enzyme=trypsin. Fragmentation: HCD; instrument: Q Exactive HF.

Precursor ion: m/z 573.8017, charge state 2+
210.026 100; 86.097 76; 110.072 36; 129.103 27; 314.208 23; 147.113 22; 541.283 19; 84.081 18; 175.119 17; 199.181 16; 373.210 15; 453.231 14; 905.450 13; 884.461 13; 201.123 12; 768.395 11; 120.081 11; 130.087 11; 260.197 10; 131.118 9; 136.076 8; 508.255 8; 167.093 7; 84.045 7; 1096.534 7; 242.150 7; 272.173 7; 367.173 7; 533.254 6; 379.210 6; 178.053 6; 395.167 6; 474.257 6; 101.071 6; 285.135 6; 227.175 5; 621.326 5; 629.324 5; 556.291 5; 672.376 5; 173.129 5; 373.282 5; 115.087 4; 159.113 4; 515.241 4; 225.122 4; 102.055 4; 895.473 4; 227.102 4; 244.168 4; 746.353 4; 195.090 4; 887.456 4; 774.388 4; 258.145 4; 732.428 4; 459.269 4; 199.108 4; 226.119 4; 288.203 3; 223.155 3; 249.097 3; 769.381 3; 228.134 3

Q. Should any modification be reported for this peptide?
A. No modification to report.

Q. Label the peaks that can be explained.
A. immonium E-H2O (84.045); immonium K-NH3 (84.081); immonium L/I (86.097); immonium Q (101.071); immonium E (102.055); immonium H (110.072); immonium F (120.081); y(1)-H2O (129.103); y(1)-NH3 (130.087); y(1) (147.113); b(2)-NH3 (225.122); b(2) (242.150); y(2)-H2O (258.145); y(3) (373.210); b(3) (379.210); y(7)^2+ (453.231); y(4) (474.257); y(8)-H2O^2+ (508.255); int. HFFT (533.254); y(5) (621.326); y(6) (768.395); b(6) (774.388); y(7) (905.450)

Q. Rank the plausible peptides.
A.
1. LQHFFTPEK, probability 99%

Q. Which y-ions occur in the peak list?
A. y1, y3, y4, y5, y6 and y7.

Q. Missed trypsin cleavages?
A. No.

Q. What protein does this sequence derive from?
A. Rho guanine nucleotide exchange factor 10 (ARHGEF10, O15013), residues 1014 to 1022.